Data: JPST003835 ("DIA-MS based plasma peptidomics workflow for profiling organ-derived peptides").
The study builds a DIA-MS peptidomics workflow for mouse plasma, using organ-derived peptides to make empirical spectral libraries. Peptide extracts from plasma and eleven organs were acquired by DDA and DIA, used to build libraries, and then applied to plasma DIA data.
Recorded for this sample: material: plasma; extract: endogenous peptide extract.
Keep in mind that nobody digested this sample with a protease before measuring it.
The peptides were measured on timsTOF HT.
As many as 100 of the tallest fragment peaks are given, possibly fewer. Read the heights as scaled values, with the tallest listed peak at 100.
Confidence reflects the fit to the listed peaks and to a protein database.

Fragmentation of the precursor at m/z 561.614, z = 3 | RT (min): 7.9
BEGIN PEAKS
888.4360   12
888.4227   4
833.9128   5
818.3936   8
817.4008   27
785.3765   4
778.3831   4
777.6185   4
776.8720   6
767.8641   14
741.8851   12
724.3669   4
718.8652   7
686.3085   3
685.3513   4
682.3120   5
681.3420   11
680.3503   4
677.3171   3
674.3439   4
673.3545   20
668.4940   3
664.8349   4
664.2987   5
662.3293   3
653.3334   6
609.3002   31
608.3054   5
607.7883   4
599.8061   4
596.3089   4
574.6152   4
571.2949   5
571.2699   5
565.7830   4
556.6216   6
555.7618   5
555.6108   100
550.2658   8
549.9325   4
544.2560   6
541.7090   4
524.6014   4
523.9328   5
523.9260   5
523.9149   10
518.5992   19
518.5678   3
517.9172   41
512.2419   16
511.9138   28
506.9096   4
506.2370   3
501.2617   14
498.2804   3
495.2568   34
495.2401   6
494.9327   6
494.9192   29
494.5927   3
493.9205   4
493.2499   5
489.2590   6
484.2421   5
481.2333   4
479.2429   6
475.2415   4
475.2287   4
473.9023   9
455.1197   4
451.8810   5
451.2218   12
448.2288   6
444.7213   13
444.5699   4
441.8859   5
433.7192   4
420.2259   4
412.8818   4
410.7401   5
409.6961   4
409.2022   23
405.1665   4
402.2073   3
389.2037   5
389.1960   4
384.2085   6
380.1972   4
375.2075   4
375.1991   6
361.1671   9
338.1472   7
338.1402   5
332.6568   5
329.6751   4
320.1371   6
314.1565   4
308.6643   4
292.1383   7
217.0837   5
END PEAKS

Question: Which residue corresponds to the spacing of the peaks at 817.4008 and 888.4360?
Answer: Observed difference: 71.0352. Matching residue: alanine (A). Residue mass: 71.0371.

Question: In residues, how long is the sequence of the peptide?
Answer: 14 residues.

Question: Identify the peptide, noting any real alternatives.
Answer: EAHKSEIAHRYNDL
Certainty: near certain

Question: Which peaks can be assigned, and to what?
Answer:
217.0837: SE internal
320.1371: b3-H2O
332.6568: b6-H2O 2+
338.1472: b3
361.1671: y3
389.1960: b7-H2O 2+
409.2022: y6 2+
433.7192: b8 2+
444.7213: y7 2+
448.2288: b4-H2O
493.2499: b9-H2O 2+
494.9192: y12 3+
495.2568: y12 3+ iso1
501.2617: y8 2+
518.5992: y13 3+
555.6108: precursor-H2O 3+
565.7830: y9 2+
571.2949: b10-H2O 2+
609.3002: y10 2+
662.3293: y5-H2O
664.2987: b6-H2O
664.8349: y11-NH3 2+
673.3545: y11 2+
682.3120: b6
718.8652: b12 2+
741.8851: y12 2+
767.8641: b13-NH3 2+
778.3831: b7-NH3
817.4008: y6
888.4360: y7